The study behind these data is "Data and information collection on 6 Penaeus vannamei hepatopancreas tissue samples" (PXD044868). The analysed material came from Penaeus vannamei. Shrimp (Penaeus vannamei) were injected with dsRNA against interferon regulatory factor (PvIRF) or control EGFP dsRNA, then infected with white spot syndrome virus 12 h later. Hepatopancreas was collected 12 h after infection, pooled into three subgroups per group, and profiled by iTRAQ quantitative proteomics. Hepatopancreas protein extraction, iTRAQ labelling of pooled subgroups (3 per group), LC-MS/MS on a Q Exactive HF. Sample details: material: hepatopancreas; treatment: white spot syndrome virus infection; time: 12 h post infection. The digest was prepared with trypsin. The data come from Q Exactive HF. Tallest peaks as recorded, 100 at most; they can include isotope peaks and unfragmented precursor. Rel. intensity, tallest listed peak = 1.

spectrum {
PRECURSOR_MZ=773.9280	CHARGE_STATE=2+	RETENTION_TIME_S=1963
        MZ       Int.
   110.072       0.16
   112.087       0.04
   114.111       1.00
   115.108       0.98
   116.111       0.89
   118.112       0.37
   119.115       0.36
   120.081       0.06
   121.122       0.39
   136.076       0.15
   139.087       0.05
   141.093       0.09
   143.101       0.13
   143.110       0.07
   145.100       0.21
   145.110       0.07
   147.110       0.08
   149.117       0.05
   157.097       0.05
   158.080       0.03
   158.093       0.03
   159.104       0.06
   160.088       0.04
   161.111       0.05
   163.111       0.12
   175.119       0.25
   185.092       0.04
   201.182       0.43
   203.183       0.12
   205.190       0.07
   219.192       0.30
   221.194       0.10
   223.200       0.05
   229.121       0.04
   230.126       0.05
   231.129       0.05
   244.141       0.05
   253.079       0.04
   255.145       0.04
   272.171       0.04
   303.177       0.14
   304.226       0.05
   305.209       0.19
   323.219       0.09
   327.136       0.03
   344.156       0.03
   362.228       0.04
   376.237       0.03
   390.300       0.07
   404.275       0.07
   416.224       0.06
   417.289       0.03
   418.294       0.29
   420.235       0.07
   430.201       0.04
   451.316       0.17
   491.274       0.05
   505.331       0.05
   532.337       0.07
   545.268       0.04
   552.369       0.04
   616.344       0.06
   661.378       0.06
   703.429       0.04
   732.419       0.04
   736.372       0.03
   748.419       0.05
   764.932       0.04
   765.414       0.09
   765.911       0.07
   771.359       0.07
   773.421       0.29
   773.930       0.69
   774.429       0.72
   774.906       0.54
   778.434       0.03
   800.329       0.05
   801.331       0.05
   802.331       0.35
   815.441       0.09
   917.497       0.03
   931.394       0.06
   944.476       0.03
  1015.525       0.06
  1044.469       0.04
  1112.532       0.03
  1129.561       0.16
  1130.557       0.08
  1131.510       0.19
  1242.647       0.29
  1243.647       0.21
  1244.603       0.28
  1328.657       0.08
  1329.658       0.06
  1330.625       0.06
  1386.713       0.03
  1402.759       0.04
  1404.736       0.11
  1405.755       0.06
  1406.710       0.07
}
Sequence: [iTRAQ8plex]-LNAEGQLGVGER (99%)
Modified residues: an iTRAQ 8-plex tag on the N-terminus
Formula: C58[13C]7H111N20[15N]O22
Mass error: -0.2 ppm
Intensity explained: 49%
Cleavages seen: 6 of 11
Taxon: Penaeus vannamei
Peak labels: 112.087 (Imm-R-NH3); 114.111 (reporter ion); 115.108 (reporter ion); 116.111 (reporter ion); 118.112 (reporter ion); 119.115 (reporter ion); 121.122 (reporter ion); 158.093 (y(1)-NH3); 175.119 (y(1)); 344.156 (y(3)-NH3); 390.300 (a(1)); 418.294 (b(1)); 532.337 (b(2)); 732.419 (b(4)); 764.932 (precursor-H2O++); 765.414 (precursor-NH3++); 765.911 (precursor-NH3++ M+1); 773.930 (precursor++); 774.429 (precursor++ M+1); 815.441 (y(8)); 917.497 (b(6)); 944.476 (y(9)); 1015.525 (y(10)); 1112.532 (y(11)-NH3); 1129.561 (y(11)); 1130.557 (y(11) M+1)